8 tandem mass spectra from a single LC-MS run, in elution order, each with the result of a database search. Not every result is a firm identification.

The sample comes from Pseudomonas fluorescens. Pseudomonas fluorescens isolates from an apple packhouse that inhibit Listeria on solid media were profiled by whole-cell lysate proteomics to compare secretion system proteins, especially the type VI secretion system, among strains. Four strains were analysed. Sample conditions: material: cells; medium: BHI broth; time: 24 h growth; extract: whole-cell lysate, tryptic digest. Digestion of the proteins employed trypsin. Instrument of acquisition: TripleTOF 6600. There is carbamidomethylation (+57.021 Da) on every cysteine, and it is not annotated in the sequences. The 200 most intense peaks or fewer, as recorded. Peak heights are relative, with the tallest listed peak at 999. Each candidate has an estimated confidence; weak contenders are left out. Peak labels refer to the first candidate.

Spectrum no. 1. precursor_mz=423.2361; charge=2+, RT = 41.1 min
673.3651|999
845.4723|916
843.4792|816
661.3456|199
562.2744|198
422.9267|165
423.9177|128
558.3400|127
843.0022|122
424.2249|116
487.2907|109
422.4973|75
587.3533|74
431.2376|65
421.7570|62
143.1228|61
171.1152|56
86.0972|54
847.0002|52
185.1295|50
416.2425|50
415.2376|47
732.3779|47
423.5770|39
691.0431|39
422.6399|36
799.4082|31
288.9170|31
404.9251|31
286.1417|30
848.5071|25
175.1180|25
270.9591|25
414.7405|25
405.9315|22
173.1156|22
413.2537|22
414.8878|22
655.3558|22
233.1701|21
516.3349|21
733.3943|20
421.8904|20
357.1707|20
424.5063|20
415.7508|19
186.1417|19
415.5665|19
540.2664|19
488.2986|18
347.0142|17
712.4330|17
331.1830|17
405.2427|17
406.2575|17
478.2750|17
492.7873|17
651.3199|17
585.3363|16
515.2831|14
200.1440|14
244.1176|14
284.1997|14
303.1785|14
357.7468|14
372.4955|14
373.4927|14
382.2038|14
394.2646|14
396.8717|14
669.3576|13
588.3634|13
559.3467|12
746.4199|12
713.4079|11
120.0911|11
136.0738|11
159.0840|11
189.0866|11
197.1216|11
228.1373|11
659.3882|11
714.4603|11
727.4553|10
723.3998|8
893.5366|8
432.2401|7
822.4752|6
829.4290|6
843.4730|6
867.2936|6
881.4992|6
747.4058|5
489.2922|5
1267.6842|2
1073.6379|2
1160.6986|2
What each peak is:
175.1180  y1
303.1785  y3
431.2376  y5
562.2744  y6
661.3456  y7
331.1830  y7^2+
732.3779  y8
185.1295  b2
284.1997  b3
415.2376  b4
845.4723  p
86.0972  imm. L/I
432.2401  y5 M+1
Interpretation: IAVMGAAGR
Confidence: 0.90

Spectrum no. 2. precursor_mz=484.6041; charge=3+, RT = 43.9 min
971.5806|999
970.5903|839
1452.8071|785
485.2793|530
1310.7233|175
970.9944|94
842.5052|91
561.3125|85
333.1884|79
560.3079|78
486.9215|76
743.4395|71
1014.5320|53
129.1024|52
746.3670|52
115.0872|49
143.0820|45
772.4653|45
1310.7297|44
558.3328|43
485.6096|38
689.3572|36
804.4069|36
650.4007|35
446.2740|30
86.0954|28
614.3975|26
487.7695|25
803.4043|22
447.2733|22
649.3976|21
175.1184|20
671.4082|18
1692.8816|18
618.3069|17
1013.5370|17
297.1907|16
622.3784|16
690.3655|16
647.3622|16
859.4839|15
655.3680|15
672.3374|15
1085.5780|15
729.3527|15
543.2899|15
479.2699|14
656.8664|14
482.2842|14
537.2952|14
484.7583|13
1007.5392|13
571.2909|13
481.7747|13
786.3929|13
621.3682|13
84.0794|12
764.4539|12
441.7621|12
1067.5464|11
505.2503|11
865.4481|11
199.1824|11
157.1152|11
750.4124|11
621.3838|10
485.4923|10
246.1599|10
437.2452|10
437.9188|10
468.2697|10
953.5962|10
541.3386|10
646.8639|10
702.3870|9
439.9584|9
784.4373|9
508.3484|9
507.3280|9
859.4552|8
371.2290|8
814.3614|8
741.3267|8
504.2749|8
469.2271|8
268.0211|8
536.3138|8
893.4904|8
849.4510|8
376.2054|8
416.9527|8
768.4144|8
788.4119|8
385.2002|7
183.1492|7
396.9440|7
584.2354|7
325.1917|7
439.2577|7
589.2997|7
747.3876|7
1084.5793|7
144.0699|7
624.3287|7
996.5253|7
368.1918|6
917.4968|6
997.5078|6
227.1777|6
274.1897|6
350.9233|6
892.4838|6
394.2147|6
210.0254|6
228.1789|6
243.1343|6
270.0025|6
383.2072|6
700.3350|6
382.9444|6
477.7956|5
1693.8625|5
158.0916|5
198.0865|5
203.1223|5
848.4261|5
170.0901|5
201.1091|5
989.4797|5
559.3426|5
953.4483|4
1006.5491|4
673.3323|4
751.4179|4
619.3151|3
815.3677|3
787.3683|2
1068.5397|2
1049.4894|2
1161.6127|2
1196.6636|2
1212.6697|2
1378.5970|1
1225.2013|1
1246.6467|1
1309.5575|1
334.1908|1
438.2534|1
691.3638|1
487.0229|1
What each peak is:
175.1184  y1
246.1599  y2
333.1884  y3
446.2740  y4
560.3079  y5
689.3572  y6
803.4043  y7
1013.5370  y9
1084.5793  y10
1212.6697  y11
655.3680  y12^2+
437.2452  y12^3+
143.0820  b2
439.2577  b5
536.3138  b6
649.3976  b7
892.4838  b9
1006.5491  b10
158.0916  y1-NH3
543.2899  y5-NH3
672.3374  y6-NH3
996.5253  y9-NH3
1067.5464  y10-NH3
646.8639  y12-NH3^2+
115.0872  a2
84.0794  imm. K-NH3
86.0954  imm. L/I
334.1908  y3 M+1
690.3655  y6 M+1
691.3638  y6 M+2
Interpretation: AAPKAPINENISAR
Confidence: 0.90

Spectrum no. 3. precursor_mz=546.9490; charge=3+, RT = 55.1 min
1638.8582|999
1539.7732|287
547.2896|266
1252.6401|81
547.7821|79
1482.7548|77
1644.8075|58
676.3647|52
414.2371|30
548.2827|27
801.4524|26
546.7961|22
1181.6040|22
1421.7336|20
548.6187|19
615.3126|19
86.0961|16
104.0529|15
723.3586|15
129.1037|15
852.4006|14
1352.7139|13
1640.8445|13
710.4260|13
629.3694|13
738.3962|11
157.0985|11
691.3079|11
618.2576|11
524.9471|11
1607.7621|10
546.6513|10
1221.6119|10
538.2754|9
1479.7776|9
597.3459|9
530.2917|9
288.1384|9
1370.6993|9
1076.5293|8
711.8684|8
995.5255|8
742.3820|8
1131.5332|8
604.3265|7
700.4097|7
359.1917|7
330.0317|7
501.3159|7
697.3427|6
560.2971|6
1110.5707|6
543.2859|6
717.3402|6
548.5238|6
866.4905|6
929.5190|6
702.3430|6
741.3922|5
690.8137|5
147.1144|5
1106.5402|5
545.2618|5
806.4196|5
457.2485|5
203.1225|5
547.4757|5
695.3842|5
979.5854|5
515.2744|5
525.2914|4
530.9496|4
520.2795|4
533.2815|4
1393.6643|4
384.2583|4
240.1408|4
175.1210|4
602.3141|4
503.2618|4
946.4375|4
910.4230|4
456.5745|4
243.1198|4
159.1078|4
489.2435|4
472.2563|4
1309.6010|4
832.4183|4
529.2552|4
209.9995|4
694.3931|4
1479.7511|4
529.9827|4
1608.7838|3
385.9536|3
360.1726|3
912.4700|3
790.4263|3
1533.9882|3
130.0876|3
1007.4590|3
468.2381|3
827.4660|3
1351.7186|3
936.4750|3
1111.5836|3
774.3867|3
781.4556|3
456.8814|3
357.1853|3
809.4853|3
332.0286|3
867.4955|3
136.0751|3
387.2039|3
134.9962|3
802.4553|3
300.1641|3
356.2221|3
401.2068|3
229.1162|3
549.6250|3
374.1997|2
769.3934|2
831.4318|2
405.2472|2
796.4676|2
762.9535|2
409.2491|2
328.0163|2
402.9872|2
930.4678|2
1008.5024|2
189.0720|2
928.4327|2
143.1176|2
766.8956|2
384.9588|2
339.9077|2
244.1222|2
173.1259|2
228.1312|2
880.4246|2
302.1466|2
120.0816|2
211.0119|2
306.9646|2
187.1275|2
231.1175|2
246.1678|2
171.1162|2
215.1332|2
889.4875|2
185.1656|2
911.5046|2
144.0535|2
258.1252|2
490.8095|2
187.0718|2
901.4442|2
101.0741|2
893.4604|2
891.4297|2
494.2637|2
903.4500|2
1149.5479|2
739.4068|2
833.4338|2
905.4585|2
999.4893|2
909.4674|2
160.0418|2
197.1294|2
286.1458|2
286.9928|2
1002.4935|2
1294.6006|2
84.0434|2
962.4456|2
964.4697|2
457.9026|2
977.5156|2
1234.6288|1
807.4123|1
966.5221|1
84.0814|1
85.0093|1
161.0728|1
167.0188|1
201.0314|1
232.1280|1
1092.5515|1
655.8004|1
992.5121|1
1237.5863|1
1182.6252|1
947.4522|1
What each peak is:
147.1144  y1
409.2491  y3
738.3962  y6
866.4905  y7
1110.5707  y9
1181.6040  y10
1252.6401  y11
1351.7186  y12
676.3647  y12^2+
1482.7548  y13
1539.7732  y14
157.0985  b2
288.1384  b3
387.2039  b4
901.4442  b9
1002.4935  b10
1393.6643  b13
697.3427  b13^2+
130.0876  y1-NH3
520.2795  y4-H2O
1092.5515  y9-H2O
1234.6288  y11-H2O
129.1037  a2
359.1917  int(EKT)
84.0434  imm. E-H2O
84.0814  imm. K-NH3
104.0529  imm. M
136.0751  imm. Y
867.4955  y7 M+1
1111.5836  y9 M+1
Interpretation: VGMVAADEKTVEYVK
Confidence: 0.90

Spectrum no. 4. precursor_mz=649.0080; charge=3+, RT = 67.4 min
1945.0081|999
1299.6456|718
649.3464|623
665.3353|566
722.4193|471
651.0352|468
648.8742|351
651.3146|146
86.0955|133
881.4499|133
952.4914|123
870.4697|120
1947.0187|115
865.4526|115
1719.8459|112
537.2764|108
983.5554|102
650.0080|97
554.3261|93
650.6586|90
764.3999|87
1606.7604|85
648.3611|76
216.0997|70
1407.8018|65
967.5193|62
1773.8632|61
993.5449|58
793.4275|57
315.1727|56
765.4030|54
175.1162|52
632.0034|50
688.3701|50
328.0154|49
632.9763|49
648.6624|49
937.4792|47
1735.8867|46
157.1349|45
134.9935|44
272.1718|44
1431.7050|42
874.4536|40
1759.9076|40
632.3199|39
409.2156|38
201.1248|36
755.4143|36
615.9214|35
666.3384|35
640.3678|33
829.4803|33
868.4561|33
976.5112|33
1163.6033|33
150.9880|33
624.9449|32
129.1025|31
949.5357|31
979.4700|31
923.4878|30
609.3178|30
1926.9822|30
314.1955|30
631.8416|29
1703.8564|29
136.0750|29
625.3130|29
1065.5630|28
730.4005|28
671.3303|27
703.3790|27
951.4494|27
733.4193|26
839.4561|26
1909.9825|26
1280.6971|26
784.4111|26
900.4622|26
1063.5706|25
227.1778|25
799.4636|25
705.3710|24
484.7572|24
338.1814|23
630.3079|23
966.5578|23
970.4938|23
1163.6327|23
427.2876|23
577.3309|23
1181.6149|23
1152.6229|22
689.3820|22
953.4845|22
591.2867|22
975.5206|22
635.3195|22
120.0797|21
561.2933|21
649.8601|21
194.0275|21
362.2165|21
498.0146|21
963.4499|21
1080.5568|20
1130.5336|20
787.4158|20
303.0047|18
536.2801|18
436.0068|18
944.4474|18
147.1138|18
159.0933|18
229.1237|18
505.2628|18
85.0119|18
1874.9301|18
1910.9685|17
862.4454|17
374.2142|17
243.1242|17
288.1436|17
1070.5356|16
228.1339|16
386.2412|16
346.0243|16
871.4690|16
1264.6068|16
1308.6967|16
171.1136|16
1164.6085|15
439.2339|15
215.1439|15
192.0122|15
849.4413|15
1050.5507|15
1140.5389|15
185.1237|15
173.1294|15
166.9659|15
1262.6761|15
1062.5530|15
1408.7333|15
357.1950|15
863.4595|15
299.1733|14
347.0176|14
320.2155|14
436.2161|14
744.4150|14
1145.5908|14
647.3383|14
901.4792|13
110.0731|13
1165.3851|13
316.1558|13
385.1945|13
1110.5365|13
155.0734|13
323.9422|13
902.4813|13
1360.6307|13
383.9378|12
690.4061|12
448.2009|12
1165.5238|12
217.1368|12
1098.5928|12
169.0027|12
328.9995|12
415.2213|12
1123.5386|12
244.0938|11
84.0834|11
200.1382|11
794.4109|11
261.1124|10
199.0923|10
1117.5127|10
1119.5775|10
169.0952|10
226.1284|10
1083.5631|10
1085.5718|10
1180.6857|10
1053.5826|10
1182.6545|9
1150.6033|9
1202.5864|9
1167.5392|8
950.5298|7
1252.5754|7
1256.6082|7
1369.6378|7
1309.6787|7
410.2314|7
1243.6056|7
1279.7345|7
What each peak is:
175.1162  y1
338.1814  y2
409.2156  y3
537.2764  y4
665.3353  y5
764.3999  y6
865.4526  y7
952.4914  y8
1065.5630  y9
1152.6229  y10
1308.6967  y12
937.4792  y17^2+
793.4275  b8
993.5449  b10
1080.5568  b11
1181.6149  b12
1280.6971  b13
1408.7333  b14
862.4454  b9-H2O
975.5206  b10-H2O
1062.5530  b11-H2O
1163.6033  b12-H2O
1262.6761  b13-H2O
631.8416  b13-H2O^2+
157.1349  a2
1945.0081  p
86.0955  imm. L/I
110.0731  imm. H
136.0750  imm. Y
666.3384  y5 M+1
765.4030  y6 M+1
1164.6085  b12-H2O M+1
Interpretation: ALSVEHGVSLSTVQQAYR
Confidence: 0.99

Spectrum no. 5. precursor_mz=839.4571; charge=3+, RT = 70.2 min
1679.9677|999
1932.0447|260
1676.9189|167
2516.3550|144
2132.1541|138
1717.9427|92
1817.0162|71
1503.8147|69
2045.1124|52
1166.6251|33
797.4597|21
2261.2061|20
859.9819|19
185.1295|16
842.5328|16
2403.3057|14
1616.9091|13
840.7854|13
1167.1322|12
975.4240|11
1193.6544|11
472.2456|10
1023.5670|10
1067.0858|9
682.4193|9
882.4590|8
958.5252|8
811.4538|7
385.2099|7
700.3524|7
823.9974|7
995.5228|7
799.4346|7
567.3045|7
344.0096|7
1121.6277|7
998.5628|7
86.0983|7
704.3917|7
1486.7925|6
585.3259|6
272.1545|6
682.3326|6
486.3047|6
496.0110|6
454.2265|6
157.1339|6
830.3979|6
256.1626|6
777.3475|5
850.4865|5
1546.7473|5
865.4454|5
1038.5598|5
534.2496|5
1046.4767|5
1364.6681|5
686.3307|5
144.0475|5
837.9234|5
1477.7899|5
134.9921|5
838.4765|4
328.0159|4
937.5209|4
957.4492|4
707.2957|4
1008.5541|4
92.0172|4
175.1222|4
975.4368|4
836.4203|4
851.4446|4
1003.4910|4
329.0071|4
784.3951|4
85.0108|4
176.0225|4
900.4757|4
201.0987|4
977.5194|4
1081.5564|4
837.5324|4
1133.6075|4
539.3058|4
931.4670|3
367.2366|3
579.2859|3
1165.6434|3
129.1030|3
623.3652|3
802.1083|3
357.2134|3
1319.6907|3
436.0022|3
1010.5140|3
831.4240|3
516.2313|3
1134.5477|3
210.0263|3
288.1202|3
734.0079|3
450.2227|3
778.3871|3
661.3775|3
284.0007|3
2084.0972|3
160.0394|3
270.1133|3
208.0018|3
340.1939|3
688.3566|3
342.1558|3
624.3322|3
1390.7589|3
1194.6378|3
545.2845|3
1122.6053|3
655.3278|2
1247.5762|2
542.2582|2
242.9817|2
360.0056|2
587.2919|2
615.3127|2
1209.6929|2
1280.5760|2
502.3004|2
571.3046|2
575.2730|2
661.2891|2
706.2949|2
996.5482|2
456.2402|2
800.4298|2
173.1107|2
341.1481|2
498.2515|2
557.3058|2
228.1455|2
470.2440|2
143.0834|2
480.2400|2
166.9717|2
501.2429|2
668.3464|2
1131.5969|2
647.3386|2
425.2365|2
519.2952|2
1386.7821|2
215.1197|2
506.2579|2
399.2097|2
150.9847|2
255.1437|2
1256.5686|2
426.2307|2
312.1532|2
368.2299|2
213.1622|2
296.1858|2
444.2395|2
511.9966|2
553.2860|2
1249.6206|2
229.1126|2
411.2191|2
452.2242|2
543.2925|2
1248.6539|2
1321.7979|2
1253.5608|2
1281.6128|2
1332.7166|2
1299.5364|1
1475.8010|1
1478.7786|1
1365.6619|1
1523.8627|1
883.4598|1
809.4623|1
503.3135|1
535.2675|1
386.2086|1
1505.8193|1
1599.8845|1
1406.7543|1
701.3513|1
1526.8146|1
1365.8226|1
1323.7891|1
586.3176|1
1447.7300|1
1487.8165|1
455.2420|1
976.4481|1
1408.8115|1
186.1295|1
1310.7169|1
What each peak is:
175.1222  y1
486.3047  y4
623.3652  y5
850.4865  y8
937.5209  y9
1008.5541  y10
1193.6544  y12
1406.7543  y14
1503.8147  y15
1616.9091  y16
1717.9427  y17
1817.0162  y18
1932.0447  y19
2045.1124  y20
2132.1541  y21
2261.2061  y22
1166.6251  y23^2+
2403.3057  y24
185.1295  b2
256.1626  b3
385.2099  b4
472.2456  b5
585.3259  b6
700.3524  b7
799.4346  b8
900.4757  b9
1332.7166  y13-NH3
1486.7925  y15-NH3
1599.8845  y16-NH3
1122.6053  y22-NH3^2+
454.2265  b5-H2O
567.3045  b6-H2O
682.3326  b7-H2O
882.4590  b9-H2O
157.1339  a2
357.2134  a4
2516.3550  p
288.1202  int(AES)
399.2097  int(GRGQ)
86.0983  imm. L/I
701.3513  b7 M+1
883.4598  b9-H2O M+1
1167.1322  y23^2+ M+1
Interpretation: LAAESIDVTLPGRGQASGGLHPITR
Confidence: 0.90

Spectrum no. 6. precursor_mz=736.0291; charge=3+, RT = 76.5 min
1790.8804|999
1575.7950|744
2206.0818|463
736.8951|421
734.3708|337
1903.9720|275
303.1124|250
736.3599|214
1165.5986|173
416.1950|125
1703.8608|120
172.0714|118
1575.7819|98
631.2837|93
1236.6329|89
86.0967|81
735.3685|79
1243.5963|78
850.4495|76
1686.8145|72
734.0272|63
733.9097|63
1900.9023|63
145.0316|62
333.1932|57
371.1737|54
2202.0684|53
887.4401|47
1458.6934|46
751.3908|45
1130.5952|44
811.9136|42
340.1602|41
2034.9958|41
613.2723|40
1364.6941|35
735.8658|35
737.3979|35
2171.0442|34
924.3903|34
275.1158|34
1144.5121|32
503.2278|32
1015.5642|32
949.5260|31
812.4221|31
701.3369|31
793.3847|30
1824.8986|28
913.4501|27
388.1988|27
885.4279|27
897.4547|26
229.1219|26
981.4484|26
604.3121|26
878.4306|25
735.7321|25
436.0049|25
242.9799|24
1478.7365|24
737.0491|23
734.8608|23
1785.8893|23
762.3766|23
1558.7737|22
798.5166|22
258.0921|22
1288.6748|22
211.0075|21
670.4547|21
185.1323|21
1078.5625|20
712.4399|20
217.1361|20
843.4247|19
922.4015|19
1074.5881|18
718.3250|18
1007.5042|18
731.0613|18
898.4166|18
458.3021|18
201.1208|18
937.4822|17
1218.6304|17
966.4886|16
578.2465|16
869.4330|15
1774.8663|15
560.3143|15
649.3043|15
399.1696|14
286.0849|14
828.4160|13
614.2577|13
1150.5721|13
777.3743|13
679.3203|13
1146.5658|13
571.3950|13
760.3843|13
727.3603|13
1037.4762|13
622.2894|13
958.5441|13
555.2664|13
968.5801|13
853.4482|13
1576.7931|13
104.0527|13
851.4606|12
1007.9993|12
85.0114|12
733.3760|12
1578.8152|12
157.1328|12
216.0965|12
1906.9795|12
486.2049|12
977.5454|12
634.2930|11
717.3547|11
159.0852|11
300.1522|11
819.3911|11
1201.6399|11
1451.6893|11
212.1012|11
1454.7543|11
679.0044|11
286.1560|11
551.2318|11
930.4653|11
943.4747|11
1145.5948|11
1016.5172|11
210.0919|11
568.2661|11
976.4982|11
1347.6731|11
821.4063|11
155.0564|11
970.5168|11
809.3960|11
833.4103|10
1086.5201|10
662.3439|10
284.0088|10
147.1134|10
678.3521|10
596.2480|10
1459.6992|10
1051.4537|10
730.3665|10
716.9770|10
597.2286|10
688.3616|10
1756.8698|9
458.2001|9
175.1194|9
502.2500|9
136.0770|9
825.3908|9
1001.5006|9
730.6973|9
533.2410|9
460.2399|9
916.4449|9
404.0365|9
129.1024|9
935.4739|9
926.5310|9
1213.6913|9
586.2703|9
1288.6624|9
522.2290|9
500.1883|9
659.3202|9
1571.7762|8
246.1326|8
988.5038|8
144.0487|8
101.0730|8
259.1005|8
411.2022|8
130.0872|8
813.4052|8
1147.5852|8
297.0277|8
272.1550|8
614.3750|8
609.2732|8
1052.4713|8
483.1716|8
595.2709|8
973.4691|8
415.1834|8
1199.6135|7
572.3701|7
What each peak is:
147.1134  y1
333.1932  y2
604.3121  y4
751.3908  y5
850.4495  y6
949.5260  y7
1078.5625  y8
1165.5986  y9
1236.6329  y10
1364.6941  y11
1478.7365  y12
1575.7950  y13
1703.8608  y14
1790.8804  y15
1903.9720  y16
2034.9958  y17
679.0044  y17^3+
172.0714  b2
303.1124  b3
416.1950  b4
503.2278  b5
631.2837  b6
129.1024  y1-H2O
130.0872  y1-NH3
216.0965  y3-NH3^2+
733.3760  y5-H2O
734.3708  y5-NH3
1147.5852  y9-H2O
1218.6304  y10-H2O
1347.6731  y11-NH3
1558.7737  y13-NH3
1686.8145  y14-NH3
843.4247  y14-H2O^2+
887.4401  y15-NH3^2+
943.4747  y16-H2O^2+
286.0849  b3-NH3
399.1696  b4-NH3
486.2049  b5-NH3
613.2723  b6-H2O
614.2577  b6-NH3
275.1158  a3
388.1988  a4
2206.0818  p
212.1012  int(PN)
340.1602  int(QPN)
86.0967  imm. L/I
104.0527  imm. M
735.3685  y5-NH3 M+1
851.4606  y6 M+1
1576.7931  y13 M+1
Interpretation: GNMISQPNQASEVVFRDWK
Confidence: 0.99

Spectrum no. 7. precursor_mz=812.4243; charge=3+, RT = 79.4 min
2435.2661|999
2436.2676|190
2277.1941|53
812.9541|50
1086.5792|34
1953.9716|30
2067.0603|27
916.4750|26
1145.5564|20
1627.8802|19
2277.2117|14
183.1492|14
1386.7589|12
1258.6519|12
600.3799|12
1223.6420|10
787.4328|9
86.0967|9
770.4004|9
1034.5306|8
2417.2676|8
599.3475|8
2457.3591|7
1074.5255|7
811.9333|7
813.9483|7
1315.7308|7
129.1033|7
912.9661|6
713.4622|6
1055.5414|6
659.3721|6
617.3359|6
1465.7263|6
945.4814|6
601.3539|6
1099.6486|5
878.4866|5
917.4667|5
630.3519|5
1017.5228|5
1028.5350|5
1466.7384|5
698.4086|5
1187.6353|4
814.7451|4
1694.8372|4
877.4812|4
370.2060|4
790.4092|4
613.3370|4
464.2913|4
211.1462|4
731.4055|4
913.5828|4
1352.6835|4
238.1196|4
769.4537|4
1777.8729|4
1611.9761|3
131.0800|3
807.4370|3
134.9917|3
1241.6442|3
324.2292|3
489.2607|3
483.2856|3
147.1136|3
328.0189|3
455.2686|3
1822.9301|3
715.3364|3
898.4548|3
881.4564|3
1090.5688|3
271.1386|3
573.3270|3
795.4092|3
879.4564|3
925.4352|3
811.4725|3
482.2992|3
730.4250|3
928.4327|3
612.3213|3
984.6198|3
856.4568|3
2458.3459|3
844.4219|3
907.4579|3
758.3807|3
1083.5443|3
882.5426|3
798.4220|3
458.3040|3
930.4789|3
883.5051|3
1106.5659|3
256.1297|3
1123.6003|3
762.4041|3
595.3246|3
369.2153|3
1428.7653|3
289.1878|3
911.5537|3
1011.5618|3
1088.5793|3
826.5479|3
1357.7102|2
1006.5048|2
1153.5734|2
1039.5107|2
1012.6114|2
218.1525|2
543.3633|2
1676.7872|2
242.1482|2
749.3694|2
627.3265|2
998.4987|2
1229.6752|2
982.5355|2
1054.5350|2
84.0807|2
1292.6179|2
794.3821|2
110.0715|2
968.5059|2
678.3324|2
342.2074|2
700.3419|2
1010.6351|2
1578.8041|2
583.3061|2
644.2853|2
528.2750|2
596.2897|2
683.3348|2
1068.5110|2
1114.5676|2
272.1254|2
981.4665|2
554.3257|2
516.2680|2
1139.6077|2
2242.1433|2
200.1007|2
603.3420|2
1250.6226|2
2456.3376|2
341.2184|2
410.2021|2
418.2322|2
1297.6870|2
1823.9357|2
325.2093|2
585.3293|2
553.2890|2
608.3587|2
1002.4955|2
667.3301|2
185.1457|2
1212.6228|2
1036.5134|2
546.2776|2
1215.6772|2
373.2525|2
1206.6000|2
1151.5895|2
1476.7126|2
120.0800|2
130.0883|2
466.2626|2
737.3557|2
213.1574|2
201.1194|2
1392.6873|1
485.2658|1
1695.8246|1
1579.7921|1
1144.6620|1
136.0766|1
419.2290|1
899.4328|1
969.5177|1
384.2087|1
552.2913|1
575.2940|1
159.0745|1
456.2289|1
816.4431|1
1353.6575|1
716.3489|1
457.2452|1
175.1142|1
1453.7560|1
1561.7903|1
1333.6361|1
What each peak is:
147.1136  y1
218.1525  y2
289.1878  y3
418.2322  y4
659.3721  y7
787.4328  y8
916.4750  y9
1086.5792  y11
1223.6420  y12
612.3213  y12^2+
1352.6835  y13
790.4092  y15^2+
1694.8372  y16
1822.9301  y17
1953.9716  y18
2067.0603  y19
1090.5688  y20^2+
2277.1941  y21
159.0745  b2
256.1297  b3
369.2153  b4
482.2992  b5
613.3370  b6
856.4568  b8
1212.6228  b11
917.4667  b17^2+
129.1033  y1-H2O
130.0883  y1-NH3
585.3293  y6-NH3
770.4004  y8-NH3
1561.7903  y15-H2O
238.1196  b3-H2O
464.2913  b5-H2O
595.3246  b6-H2O
131.0800  a2
341.2184  a4
2435.2661  p
84.0807  imm. K-NH3
86.0967  imm. L/I
110.0715  imm. H
1823.9357  y17 M+1
2436.2676  p M+1
Interpretation: GTPILMKDINEHGIEQGLAEAAK
Confidence: 0.60

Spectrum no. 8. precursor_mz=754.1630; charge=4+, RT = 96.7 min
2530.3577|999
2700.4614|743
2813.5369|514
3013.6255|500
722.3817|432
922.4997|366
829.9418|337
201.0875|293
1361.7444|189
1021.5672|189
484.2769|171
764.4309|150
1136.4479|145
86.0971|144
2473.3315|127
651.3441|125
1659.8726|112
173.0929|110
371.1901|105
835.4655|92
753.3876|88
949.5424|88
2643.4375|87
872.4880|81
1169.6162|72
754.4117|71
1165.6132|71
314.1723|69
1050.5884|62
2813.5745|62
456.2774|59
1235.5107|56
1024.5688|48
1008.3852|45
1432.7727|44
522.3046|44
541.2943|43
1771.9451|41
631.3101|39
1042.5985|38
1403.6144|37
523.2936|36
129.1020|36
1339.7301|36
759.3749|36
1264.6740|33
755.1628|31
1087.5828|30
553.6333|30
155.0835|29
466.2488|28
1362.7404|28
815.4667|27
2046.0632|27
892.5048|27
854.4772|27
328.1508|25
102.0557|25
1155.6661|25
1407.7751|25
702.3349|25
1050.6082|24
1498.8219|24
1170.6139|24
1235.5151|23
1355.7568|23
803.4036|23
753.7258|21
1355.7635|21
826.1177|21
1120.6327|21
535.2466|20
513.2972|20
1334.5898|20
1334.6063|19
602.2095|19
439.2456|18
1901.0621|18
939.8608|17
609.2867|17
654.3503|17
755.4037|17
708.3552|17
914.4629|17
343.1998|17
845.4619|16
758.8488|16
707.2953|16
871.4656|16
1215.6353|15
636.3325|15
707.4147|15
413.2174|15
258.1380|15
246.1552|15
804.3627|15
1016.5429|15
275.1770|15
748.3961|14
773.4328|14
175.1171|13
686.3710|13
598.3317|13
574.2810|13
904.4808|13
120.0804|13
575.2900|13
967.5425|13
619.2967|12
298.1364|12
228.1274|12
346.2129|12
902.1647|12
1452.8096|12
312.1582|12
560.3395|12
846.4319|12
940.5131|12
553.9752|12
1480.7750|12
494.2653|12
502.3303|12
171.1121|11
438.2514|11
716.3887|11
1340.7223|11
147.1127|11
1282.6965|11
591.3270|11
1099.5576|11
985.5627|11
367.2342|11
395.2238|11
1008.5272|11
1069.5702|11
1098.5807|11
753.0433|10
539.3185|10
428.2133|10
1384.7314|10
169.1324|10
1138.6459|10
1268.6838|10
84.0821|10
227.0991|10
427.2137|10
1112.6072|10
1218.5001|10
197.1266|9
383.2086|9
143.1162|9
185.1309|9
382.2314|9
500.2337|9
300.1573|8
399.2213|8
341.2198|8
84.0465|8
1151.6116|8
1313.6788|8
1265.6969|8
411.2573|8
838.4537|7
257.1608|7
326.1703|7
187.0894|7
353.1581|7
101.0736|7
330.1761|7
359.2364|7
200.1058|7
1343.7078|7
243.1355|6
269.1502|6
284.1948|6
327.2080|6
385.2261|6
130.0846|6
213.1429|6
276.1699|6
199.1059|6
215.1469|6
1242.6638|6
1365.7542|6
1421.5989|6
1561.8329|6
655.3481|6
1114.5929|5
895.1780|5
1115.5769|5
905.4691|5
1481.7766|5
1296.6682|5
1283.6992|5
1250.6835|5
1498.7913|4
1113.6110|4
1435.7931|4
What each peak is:
147.1127  y1
346.2129  y3
560.3395  y5
707.4147  y6
764.4309  y7
949.5424  y9
1050.5884  y10
1165.6132  y11
1264.6740  y12
1361.7444  y13
1432.7727  y14
1561.8329  y15
829.9418  y16^2+
553.6333  y16^3+
1771.9451  y17
591.3270  y17^3+
2473.3315  y23
2530.3577  y24
1265.6969  y24^2+
2643.4375  y25
2700.4614  y26
2813.5369  y27
201.0875  b2
314.1723  b3
371.1901  b4
484.2769  b5
541.2943  b6
1114.5929  b11
1242.6638  b12
1355.7568  b13
1452.8096  b14
129.1020  y1-H2O
130.0846  y1-NH3
257.1608  y2-H2O
438.2514  y8-NH3^2+
1343.7078  y13-H2O
523.2936  b6-H2O
1435.7931  b14-NH3
173.0929  a2
343.1998  a4
3013.6255  p
143.1162  int(LG-CO)
169.1324  int(PV-CO)
171.1121  int(LG)
197.1266  int(PV)
199.1059  int(PT)
243.1355  int(EL)
276.1699  int(FK)
284.1948  int(LGL)
300.1573  int(ELG)
341.2198  int(LGLG)
609.2867  int(PEAPVD)
84.0821  imm. K-NH3
86.0971  imm. L/I
102.0557  imm. E
120.0804  imm. F
1362.7404  y13 M+1
Interpretation: AELGLGPTDLFKLPEAPVDTGKGFTLAQK
Confidence: 0.99
Likely co-fragmented peptide: FASTQGDDGEQVVSLAEYLAR [z=3] - y1 175.1171, y2 246.1552, y4 522.3046, y5 651.3441, b7 707.2953, y6 722.3817, y7 835.4655, y8 922.4997, b10 1008.3852, y9 1021.5672, y10 1120.6327, b11 1136.4479, b12 1235.5151, b13 1334.5898